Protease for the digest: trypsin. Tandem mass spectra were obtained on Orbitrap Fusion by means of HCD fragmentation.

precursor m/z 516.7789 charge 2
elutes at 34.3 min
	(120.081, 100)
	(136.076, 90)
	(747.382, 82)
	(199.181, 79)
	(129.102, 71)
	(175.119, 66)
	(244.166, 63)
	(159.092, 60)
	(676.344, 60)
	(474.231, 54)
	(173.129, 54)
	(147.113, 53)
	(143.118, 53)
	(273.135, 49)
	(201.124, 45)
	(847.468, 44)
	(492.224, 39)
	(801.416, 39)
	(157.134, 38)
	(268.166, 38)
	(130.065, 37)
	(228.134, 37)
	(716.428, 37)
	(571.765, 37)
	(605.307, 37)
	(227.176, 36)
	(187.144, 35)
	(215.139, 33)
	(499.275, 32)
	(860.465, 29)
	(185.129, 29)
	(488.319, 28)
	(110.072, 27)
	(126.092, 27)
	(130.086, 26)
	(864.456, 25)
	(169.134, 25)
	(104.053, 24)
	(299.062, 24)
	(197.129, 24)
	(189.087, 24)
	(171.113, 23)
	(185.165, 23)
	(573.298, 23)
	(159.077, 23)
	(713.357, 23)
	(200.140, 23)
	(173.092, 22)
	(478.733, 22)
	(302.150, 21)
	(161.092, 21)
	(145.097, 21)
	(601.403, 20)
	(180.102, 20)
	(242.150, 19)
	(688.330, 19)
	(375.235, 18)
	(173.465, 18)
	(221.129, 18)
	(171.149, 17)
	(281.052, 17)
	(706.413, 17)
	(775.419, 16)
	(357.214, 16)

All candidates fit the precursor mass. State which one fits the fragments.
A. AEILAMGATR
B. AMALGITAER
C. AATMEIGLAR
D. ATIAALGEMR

ATIAALGEMR, labeled D.

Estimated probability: 99%
Interpreted peaks: 747.382 = y7, 175.119 = y1, 676.344 = y6, 492.224 = y4, 268.166 = b3-H2O, 605.307 = y5, 860.465 = y8, 104.053 = M immonium, 173.092 = b2, 145.097 = a2, 357.214 = b4